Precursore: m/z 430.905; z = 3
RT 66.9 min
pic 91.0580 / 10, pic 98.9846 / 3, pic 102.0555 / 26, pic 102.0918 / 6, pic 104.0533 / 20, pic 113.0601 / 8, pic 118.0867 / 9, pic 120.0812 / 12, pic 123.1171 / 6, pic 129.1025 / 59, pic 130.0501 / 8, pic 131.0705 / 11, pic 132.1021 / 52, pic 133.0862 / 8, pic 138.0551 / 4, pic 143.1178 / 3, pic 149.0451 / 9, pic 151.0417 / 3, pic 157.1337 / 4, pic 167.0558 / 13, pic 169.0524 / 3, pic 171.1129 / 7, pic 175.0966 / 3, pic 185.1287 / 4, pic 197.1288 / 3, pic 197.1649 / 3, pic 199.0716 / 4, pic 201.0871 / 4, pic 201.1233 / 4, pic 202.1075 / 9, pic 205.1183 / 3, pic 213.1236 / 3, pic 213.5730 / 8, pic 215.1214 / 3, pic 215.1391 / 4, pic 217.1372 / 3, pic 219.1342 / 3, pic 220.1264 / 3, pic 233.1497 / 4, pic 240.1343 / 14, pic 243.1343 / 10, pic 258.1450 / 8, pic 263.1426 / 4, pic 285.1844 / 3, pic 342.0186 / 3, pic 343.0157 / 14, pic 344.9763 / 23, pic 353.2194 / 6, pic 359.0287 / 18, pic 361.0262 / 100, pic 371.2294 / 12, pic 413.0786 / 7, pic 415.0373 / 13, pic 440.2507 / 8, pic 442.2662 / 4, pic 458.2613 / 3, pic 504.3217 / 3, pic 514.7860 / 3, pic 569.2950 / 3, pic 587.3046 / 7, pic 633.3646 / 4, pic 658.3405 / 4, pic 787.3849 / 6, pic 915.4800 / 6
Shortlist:
#1 KELSEAEKIML (prob. 99%)
Mods: none | Molecular formula: C56H99N13O19S | Matched intensity: 30% | Backbone bonds with an ion: 9 of 10 | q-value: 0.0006 | Precursor neutral mass: 1289.693 Da | Order taken from the database: K1-E2
Fragment annotation: immonium E at 102.0555, immonium M at 104.0533, y1 at 132.1021, b2-H2O at 240.1343, b2 at 258.1450, y2 at 263.1426, b3-H2O at 353.2194, b3 at 371.2294, b4-H2O at 440.2507, internal AEKI at 442.2662, b4 at 458.2613, y4 at 504.3217, b9²⁺ at 514.7860, b5-H2O at 569.2950, b5 at 587.3046, y5 at 633.3646, b6 at 658.3405, b7 at 787.3849, b8 at 915.4800

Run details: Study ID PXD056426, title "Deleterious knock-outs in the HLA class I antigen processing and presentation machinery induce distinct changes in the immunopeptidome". The sample was taken from Homo sapiens. Keep in mind that nobody digested this sample with a protease before measuring it. Instrument and fragmentation method: Q Exactive HF, HCD.